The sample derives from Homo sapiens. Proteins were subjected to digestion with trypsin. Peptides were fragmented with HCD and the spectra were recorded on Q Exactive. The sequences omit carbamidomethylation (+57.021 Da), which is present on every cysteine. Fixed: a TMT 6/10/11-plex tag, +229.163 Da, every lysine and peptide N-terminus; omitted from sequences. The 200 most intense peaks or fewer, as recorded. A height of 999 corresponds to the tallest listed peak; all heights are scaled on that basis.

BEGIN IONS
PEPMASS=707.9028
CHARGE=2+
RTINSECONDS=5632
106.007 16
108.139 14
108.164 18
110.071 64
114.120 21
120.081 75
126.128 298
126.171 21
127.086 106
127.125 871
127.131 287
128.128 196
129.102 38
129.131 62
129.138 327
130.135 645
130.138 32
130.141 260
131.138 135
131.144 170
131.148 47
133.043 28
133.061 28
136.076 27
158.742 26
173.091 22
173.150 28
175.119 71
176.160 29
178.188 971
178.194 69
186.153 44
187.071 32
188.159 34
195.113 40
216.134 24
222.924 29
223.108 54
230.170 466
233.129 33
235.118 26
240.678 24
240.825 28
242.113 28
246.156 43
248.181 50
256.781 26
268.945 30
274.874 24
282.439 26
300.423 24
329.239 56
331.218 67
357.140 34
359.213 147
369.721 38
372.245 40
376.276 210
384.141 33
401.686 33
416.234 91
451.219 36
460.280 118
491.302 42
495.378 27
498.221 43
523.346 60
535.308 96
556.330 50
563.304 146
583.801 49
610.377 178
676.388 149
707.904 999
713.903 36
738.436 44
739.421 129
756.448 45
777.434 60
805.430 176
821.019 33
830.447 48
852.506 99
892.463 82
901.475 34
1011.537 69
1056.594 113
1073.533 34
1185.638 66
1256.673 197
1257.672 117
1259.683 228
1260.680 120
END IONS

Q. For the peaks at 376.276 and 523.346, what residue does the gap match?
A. The gap comes to 147.070. The residue that fits is phenylalanine (F), residue mass 147.068.

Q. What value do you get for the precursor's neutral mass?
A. 1413.791 Da [(m/z − 1.00728) × 2].

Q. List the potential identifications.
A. EGFLESFK
ID confidence: 99%

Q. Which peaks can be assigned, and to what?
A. 120.081 is imm(F), 126.128 is reporter, 127.125 is reporter, 127.131 is reporter, 128.128 is reporter, 129.131 is reporter, 129.138 is reporter, 130.135 is reporter, 130.138 is reporter, 130.141 is reporter, 131.138 is reporter, 131.144 is reporter, 131.148 is reporter, 230.170 is intact tag, 331.218 is a1, 359.213 is b1, 376.276 is y1, 416.234 is b2, 523.346 is y2, 535.308 is a3, 563.304 is b3, 610.377 is y3, 676.388 is b4, 707.904 is parent++, 739.421 is y4, 777.434 is a5, 805.430 is b5, 852.506 is y5, 892.463 is b6, 1056.594 is y7

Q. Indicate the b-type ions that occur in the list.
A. b1, b2, b3, b4, b5 and b6.

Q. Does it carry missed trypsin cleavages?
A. Count: 0.

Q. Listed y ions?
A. y1, y2, y3, y4, y5 and y7.